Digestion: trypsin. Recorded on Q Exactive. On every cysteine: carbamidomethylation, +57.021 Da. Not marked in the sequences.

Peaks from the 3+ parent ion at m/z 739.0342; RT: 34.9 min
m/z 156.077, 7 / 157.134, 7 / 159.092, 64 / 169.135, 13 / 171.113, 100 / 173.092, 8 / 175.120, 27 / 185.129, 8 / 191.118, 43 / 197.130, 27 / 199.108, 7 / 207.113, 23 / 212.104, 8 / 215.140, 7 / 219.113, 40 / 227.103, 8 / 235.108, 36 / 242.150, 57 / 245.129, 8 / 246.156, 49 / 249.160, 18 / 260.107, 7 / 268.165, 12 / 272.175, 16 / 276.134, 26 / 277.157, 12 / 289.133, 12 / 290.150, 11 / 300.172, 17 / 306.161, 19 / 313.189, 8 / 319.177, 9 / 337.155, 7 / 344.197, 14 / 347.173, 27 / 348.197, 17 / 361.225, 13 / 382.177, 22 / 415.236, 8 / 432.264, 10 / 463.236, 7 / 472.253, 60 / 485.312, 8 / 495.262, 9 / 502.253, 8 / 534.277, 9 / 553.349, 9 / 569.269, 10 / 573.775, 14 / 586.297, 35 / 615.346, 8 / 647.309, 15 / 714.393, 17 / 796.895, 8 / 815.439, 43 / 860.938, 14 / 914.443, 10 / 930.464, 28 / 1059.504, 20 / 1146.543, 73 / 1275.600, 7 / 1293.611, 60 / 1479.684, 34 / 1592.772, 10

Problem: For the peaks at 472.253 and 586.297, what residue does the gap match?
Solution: Gap: 114.044 | Match: asparagine (N) | Residue mass: 114.043

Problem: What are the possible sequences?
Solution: LGAFAYLWFSEDTKNPEAR 99%

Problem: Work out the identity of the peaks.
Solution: y1 = 175.120, y2 = 246.156, y4 = 472.253, y5 = 586.297, y6 = 714.393, y7 = 815.439, y8 = 930.464, y9 = 1059.504, y10 = 1146.543, y10 2+ = 573.775, y11 = 1293.611, y11 2+ = 647.309, y12 = 1479.684, y13 = 1592.772, y13 2+ = 796.895, b2 = 171.113, b3 = 242.150, y5-NH3 = 569.269, y11-H2O = 1275.600, int. AF-CO = 191.118, int. PE-CO = 199.108, int. AY-CO = 207.113, int. NP = 212.104, int. AF = 219.113, int. PE = 227.103, int. AY = 235.108, int. YL-CO = 249.160, int. LW-CO = 272.175, int. GAF = 276.134, int. YL = 277.157, int. AFA = 290.150, int. LW = 300.172, int. TKN = 344.197, int. GAFA = 347.173, int. FAY = 382.177, int. YLW = 463.236, int. FAYL = 495.262, int. AYLW = 534.277, W immonium = 159.092

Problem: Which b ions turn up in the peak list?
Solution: b2 and b3.

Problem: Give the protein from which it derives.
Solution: Putative Oligoendopeptidase F (NITMOv2_3603, A0A0K2GGB6), residues 84 to 102.

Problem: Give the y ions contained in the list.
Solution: y1, y2, y4, y5, y6, y7, y8, y9, y10, y11, y12 and y13.